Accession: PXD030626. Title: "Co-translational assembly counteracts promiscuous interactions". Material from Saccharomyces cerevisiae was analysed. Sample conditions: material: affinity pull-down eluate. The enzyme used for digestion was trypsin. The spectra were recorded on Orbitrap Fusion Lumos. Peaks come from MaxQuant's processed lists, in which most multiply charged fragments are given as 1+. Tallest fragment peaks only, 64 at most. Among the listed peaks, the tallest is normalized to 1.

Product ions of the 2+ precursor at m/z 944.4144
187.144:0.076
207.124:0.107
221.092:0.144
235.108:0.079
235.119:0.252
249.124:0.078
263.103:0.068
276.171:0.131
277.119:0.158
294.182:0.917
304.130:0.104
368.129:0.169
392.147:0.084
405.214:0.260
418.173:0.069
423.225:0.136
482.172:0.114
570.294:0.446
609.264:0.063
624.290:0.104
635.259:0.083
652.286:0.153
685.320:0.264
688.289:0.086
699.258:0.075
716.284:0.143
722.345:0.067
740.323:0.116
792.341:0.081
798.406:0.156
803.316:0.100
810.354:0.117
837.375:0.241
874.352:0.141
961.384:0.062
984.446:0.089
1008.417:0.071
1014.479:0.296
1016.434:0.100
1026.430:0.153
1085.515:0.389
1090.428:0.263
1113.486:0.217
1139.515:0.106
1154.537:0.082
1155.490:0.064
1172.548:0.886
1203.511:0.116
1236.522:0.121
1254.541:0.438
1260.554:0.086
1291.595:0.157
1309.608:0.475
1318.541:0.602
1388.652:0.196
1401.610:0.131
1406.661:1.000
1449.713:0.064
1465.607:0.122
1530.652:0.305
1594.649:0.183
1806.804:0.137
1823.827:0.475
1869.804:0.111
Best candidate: YGM(ox)NPHSASEIDFEFK - secure, 99%
PTMs: oxidation on M3 | Calculated monoisotopic mass: 1886.8145 Da | Matched intensity: 82% | Cleavages seen: 13 of 15 | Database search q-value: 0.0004 | Protein: Acetyl-CoA carboxylase (ACC1, Q00955) | Protein's organism: Saccharomyces cerevisiae | Measured neutral mass: 1886.814 Da | Stretches of unproven order: Y1-G2, F15-K16
Fragment ions:
187.144:0.076 <?>
207.124:0.107 <PH-CO internal>
221.092:0.144 <b2>
235.108:0.079 <DF-CO internal>
235.119:0.252 <PH internal>
249.124:0.078 <FE-CO internal>
263.103:0.068 <DF internal>
276.171:0.131 <y2-H2O>
277.119:0.158 <FE internal>
294.182:0.917 <y2>
304.130:0.104 <b3-CH4SO>
368.129:0.169 <b3>
392.147:0.084 <DFE internal>
405.214:0.260 <y3-H2O>
418.173:0.069 <b4-CH4SO>
423.225:0.136 <y3>
482.172:0.114 <b4>
570.294:0.446 <y4>
609.264:0.063 <PHSASE internal>
624.290:0.104 <?>
635.259:0.083 <?>
652.286:0.153 <b6-CH4SO>
685.320:0.264 <y5>
688.289:0.086 <a6>
699.258:0.075 <b6-NH3>
716.284:0.143 <b6>
722.345:0.067 <?>
740.323:0.116 <?>
792.341:0.081 <?>
798.406:0.156 <y6>
803.316:0.100 <b7>
810.354:0.117 <b8-CH4SO>
837.375:0.241 <?>
874.352:0.141 <b8>
961.384:0.062 <b9>
984.446:0.089 <?>
1008.417:0.071 <?>
1014.479:0.296 <y8>
1016.434:0.100 <?>
1026.430:0.153 <b10-CH4SO>
1085.515:0.389 <y9>
1090.428:0.263 <b10>
1113.486:0.217 <?>
1139.515:0.106 <b11-CH4SO>
1154.537:0.082 <y10-H2O>
1155.490:0.064 <?>
1172.548:0.886 <y10>
1203.511:0.116 <b11>
1236.522:0.121 <?>
1254.541:0.438 <b12-CH4SO>
1260.554:0.086 <?>
1291.595:0.157 <y11-H2O>
1309.608:0.475 <y11>
1318.541:0.602 <b12>
1388.652:0.196 <y12-H2O>
1401.610:0.131 <b13-CH4SO>
1406.661:1.000 <y12>
1449.713:0.064 <?>
1465.607:0.122 <b13>
1530.652:0.305 <b14-CH4SO>
1594.649:0.183 <b14>
1806.804:0.137 <?>
1823.827:0.475 <?>
1869.804:0.111 <?>